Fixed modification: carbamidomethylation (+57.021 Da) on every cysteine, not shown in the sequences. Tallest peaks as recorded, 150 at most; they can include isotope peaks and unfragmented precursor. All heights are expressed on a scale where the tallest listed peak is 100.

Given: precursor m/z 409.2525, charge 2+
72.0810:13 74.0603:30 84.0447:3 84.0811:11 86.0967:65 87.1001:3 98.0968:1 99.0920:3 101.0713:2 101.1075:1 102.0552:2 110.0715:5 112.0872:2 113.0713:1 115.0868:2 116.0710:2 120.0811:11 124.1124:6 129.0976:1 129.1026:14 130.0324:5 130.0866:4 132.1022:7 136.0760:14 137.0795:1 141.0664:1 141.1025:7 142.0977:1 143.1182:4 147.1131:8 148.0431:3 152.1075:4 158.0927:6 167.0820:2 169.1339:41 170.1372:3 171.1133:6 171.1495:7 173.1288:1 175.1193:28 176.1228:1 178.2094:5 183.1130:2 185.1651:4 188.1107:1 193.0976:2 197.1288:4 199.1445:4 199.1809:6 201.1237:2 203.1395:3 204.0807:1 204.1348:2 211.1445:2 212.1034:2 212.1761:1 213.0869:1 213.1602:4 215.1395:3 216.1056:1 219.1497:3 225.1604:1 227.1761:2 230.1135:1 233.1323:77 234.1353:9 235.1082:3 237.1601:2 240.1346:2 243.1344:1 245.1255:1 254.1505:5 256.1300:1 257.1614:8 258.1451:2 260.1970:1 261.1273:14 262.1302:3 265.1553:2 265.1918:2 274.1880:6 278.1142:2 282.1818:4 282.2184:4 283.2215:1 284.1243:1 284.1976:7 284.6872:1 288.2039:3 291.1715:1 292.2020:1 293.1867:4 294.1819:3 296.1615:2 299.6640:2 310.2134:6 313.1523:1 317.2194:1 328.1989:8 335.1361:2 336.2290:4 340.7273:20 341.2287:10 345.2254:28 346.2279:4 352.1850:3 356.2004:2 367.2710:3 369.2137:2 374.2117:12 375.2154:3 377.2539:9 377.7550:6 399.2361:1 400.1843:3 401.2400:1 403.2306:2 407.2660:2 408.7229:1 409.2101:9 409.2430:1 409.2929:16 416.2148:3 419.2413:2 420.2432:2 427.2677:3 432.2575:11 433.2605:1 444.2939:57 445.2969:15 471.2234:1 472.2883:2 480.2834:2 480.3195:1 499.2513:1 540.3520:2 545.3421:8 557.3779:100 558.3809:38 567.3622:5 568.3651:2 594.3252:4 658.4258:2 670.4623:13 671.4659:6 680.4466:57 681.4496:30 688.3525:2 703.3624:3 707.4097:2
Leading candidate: M[Oxidation]ILVAVR (0.99)
Mods: oxidation on M1
Mass error: +1.6 ppm
Neutral mass: 816.490 Da
Residues whose order the peaks leave open: none
Annotated peaks: 175.1193 y1 | 274.1880 y2 | 345.2254 y3 | 444.2939 y4 | 557.3779 y5 | 670.4623 y6 | 261.1273 b2 | 374.2117 b3 | 158.0927 y1-NH3 | 257.1614 y2-NH3 | 328.1989 y3-NH3 | 427.2677 y4-NH3 | 540.3520 y5-NH3 | 197.1288 b2-CH4SO | 310.2134 b3-CH4SO | 356.2004 b3-H2O | 480.3195 b5-CH4SO | 233.1323 a2 | 377.2539 p-CH4SO 2+ | 143.1182 int(VA-CO) | 171.1133 int(VA) | 185.1651 int(LV-CO) | 199.1809 int(IL-CO) | 213.1602 int(LV) | 227.1761 int(IL) | 284.1976 int(LVA) | 72.0810 imm. V | 86.0967 imm. L/I | 112.0872 imm. R-NH3 | 87.1001 imm. L/I iso1 | 176.1228 y1 iso1 | 234.1353 a2 iso1 | 262.1302 b2 iso1 | 346.2279 y3 iso1 | 375.2154 b3 iso1 | 377.7550 p-CH4SO 2+ iso1 | 445.2969 y4 iso1 | 558.3809 y5 iso1 | 671.4659 y6 iso1

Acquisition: Sample organism: Borreliella burgdorferi.